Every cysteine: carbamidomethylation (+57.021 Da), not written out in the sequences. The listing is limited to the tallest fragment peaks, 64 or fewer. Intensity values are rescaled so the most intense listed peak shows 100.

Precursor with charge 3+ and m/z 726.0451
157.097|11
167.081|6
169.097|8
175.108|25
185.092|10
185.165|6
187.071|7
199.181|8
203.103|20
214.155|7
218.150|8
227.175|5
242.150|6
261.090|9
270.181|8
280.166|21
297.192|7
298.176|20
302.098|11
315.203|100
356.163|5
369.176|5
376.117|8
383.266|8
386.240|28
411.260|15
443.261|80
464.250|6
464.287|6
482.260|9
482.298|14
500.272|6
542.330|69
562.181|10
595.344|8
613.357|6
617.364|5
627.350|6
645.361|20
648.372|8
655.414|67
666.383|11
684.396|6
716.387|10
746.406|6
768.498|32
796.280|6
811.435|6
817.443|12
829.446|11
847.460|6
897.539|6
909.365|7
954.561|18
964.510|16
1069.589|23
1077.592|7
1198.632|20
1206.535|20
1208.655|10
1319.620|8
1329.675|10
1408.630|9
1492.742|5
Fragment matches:
ion	m/z
y2 +AK	218.150
y3 +P	315.203
y4 +A	386.240
y5 +G	443.261
y6 +V	542.330
y7 +L	655.414
y8 +I	768.498
y9 +E	897.539
y10 +G	954.561
y11 +D	1069.589
y12 +E	1198.632
y13 +M	1329.675
y14 +Y	1492.742
b2 +TT	203.103
b5 +PSI	500.272
b6 +I	613.357
b7 +A	684.396
b8 +Y	847.460
b13	1408.630
y3-H2O	297.192
y3-NH3	298.176
b2-H2O	185.092
b4-H2O	369.176
b5-H2O	482.260
b6-H2O	595.344
b7-H2O	666.383
b8-H2O	829.446
a2	175.108
int. VG	157.097
int. AP	169.097
int. GE	187.071
int. II-CO	199.181
int. II	227.175
int. ME	261.090
int. LVG	270.181
int. EDG	302.098
int. MED	376.117
int. ILVG	383.266
int. PSII	411.260
int. PSIIA	482.298
int. PSIIAY	645.361
Candidate sequences:
1) TTPSIIAYMEDGEILVGAPAK [0.99]
Chemical formula: C97H158N22O32S
Theoretical neutral mass: 2175.1133 Da
Precursor mass error: +0.1 ppm
Explained intensity: 79%
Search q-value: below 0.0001
Order not fixed by the main ion series: P3-I5, A20-K21
Likely co-fragmented peptide: QLMLFAEEILSR (2+), giving b2 242.150, y5 617.364, y6 746.406, y7 817.443, y8 964.510, y9 1077.592

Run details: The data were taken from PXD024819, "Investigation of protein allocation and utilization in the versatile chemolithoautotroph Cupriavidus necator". Organism(s): Cupriavidus necator H16. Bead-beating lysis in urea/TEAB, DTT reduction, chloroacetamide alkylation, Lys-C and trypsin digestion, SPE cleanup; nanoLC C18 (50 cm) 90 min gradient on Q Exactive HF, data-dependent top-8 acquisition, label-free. Recorded for this sample: strain: H16 (DSM 428); genome: GCA_000009285.2; material: whole cells; setting: chemostat steady state; medium: minimal medium, ammonium limitation (fructose carbon source); dilution rate: 0.25 per hour. Cleavage enzyme: trypsin. The instrument in this experiment was Q Exactive HF; ions were fragmented by HCD.